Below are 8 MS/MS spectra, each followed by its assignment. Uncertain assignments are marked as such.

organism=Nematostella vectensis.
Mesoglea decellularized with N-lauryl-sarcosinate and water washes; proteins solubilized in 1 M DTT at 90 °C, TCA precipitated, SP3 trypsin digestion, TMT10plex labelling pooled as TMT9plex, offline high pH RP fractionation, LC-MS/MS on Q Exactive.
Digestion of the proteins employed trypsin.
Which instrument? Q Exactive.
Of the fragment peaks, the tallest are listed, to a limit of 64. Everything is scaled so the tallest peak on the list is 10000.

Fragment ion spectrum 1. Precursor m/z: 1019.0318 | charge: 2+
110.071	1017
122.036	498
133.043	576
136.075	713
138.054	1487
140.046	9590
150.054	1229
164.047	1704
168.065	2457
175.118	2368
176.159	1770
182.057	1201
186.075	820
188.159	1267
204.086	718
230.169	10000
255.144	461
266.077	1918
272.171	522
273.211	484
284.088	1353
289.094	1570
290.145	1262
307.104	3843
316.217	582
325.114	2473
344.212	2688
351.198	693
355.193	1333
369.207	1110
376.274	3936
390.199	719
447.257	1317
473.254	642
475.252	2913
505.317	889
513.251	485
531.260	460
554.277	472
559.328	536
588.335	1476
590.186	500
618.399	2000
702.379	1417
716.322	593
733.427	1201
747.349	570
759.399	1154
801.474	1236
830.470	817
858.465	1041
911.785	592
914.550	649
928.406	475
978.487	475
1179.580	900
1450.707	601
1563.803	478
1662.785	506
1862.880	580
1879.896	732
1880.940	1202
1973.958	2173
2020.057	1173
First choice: [+229.1629]-NMLNGVTTEDDLEK[+229.1629]
Confidence: 0.99
Annotated peaks: 230.17 -> tag ion, 316.22 -> a1, 344.21 -> b1, 376.27 -> y1, 447.26 -> a2, 475.25 -> b2, 505.32 -> y2, 531.26 -> y7-17^2+, 588.34 -> b3, 618.40 -> y3, 702.38 -> b4, 733.43 -> y4, 759.40 -> b5, 830.47 -> a6, 858.47 -> b6, 1179.58 -> y8

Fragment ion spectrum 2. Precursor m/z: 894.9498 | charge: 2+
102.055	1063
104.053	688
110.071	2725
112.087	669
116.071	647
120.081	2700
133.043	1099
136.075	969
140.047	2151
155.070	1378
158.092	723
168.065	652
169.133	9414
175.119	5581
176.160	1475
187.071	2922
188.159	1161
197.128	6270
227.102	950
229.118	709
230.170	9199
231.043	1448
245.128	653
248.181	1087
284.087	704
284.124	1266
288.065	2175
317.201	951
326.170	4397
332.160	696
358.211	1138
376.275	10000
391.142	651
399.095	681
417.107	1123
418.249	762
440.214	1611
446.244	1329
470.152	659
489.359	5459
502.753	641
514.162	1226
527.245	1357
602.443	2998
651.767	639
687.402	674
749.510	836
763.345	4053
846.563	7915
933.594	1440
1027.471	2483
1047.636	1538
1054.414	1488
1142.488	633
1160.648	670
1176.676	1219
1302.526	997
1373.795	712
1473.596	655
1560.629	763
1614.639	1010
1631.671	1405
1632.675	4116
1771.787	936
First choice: no peptide assigned

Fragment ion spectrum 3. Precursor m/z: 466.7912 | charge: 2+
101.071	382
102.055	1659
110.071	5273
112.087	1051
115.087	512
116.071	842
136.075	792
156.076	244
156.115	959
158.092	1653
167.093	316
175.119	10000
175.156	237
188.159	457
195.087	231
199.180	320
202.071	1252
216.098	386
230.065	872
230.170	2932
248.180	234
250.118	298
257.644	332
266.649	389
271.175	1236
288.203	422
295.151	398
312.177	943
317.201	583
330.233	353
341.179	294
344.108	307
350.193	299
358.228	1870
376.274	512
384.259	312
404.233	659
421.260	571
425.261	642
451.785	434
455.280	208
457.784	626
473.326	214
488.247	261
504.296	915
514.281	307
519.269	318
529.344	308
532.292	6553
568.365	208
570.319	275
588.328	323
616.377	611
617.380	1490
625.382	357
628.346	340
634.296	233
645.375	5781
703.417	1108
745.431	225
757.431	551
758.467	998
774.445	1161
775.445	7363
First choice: [+229.1629]-SSAGLIR
Confidence: 0.65
Annotated peaks: 112.09 -> imm(R-17), 158.09 -> y1-17, 175.12 -> y1, 216.10 -> SAG internal, 230.17 -> tag ion, 271.18 -> y2-17, 288.20 -> y2, 317.20 -> b1, 384.26 -> y3-17, 404.23 -> b2, 457.78 -> precursor-18^2+, 504.30 -> a4, 514.28 -> b4-18, 529.34 -> y5, 532.29 -> b4, 616.38 -> y6, 617.38 -> a5, 645.38 -> b5

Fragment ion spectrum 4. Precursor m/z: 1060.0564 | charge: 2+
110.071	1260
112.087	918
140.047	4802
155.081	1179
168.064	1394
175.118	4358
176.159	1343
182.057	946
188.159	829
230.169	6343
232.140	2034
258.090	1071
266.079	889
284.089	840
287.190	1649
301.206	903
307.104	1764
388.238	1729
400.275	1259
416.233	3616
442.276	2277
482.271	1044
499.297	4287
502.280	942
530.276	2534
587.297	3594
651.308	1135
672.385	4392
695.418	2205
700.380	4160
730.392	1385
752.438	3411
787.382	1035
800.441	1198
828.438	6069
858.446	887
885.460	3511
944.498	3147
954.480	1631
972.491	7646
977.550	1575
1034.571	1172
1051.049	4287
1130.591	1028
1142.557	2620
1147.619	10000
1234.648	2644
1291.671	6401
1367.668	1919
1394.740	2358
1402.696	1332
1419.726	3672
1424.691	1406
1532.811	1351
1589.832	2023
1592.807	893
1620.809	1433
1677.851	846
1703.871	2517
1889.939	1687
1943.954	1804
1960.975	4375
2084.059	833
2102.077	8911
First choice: none found

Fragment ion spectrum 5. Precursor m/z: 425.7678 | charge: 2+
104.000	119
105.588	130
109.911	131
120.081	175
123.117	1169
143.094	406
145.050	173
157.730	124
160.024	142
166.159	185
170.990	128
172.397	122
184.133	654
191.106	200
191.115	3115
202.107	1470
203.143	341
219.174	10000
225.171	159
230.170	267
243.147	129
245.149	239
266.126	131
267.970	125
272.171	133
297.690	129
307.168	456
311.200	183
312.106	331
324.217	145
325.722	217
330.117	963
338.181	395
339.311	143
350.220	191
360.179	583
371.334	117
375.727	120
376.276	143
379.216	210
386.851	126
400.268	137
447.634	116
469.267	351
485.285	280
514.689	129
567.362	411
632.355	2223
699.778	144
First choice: none found

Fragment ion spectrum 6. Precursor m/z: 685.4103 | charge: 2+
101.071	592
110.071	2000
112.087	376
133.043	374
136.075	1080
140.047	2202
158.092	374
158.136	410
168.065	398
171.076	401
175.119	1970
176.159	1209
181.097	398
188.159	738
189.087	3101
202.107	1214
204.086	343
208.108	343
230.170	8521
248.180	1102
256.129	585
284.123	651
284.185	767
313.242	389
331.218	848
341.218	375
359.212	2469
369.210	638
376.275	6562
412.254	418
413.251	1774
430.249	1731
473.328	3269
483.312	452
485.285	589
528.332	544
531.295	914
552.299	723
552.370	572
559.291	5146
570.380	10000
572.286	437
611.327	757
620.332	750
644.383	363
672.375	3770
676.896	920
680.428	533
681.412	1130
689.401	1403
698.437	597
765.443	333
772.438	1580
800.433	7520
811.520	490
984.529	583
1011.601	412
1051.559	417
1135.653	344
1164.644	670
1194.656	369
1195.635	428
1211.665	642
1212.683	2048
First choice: [+229.1629]-EAELQPPK[+229.1629]
Confidence: 0.99
Annotated peaks: 101.07 -> imm(Q), 230.17 -> tag ion, 331.22 -> a1, 359.21 -> b1, 376.28 -> y1, 430.25 -> b2, 473.33 -> y2, 531.30 -> a3, 552.37 -> y3-18, 559.29 -> b3, 570.38 -> y3, 644.38 -> a4, 672.38 -> b4, 676.90 -> precursor-17^2+, 680.43 -> y4-18, 681.41 -> y4-17, 698.44 -> y4, 772.44 -> a5, 800.43 -> b5, 811.52 -> y5, 1011.60 -> y7

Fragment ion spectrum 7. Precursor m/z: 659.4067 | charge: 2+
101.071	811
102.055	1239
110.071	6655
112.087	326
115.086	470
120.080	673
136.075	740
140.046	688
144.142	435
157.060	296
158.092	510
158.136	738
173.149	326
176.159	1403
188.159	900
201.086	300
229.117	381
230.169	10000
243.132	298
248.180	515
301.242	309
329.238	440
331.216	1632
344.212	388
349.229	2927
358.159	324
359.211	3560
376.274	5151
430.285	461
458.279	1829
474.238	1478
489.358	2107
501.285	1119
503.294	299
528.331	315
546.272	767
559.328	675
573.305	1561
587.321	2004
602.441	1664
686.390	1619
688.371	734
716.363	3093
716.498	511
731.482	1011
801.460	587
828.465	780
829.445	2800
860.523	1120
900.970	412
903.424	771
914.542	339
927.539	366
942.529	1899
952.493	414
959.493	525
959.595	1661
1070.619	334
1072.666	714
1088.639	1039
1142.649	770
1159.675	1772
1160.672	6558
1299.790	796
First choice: [+229.1629]-EVEELIK[+229.1629]
Confidence: 0.95
Annotated peaks: 102.06 -> imm(E), 230.17 -> tag ion, 331.22 -> a1, 358.16 -> VEE internal, 359.21 -> b1, 376.27 -> y1, 430.29 -> a2, 458.28 -> b2, 489.36 -> y2, 559.33 -> a3, 587.32 -> b3, 602.44 -> y3, 688.37 -> a4, 716.36 -> b4, 731.48 -> y4, 829.45 -> b5, 860.52 -> y5, 942.53 -> b6, 959.60 -> y6

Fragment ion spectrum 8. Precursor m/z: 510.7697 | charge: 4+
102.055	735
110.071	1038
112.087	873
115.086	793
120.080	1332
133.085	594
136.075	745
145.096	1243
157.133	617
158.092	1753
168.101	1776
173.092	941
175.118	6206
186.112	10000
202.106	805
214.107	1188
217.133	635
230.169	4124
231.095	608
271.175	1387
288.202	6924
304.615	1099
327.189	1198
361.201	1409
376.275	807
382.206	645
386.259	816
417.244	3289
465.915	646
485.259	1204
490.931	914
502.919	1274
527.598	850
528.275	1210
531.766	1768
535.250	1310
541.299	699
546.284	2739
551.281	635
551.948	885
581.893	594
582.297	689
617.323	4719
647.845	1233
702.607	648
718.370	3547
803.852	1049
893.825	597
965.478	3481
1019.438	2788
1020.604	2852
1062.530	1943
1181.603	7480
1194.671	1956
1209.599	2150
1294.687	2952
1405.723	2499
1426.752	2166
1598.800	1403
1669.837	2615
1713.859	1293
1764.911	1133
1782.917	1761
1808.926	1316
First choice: none found